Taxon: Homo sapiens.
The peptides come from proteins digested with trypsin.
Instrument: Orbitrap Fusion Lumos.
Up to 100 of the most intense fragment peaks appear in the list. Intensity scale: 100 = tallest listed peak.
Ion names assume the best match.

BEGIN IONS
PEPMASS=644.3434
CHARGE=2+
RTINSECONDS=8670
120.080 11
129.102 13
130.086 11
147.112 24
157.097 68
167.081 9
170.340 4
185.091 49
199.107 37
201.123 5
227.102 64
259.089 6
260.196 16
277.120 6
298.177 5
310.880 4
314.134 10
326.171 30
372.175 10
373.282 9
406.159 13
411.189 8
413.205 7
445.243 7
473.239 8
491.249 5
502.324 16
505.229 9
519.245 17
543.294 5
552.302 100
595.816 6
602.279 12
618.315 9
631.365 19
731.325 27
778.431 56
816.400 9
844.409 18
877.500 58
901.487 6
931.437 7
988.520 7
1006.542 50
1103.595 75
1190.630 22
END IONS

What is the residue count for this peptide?
11 residues.

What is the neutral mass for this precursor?
The value is 1286.672 Da, the product of (m/z − 1.00728) and 2.

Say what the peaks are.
{"y(1) +K": 147.112, "y(2) +I": 260.196, "y(3) +L": 373.282, "y(4) +E": 502.324, "y(5) +E": 631.365, "y(6) +F": 778.431, "y(7) +V": 877.500, "y(8) +E": 1006.542, "y(9) +P": 1103.595, "y(9) 2+": 552.302, "y(10) +S": 1190.630, "y(10) 2+": 595.816, "b(2) +PS": 185.091, "b(4) +PE": 411.189, "y(1)-H2O": 129.102, "y(1)-NH3": 130.086, "y(9)-H2O 2+": 543.294, "b(2)-H2O": 167.081, "a(2)": 157.097, "PE-CO internal": 199.107, "PE internal": 227.102, "EE internal": 259.089, "SPE internal": 314.134, "PEV internal": 326.171, "EEL internal": 372.175, "FEE internal": 406.159, "SPEV internal": 413.205, "PEVF internal": 473.239, "EVFE internal": 505.229, "FEEL internal": 519.245, "PEVFE internal": 602.279, "PEVFEE internal": 731.325, "F immonium": 120.080}

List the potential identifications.
PSPEVFEELIK
Conf.: high, 99%
Other possibilities: none in contention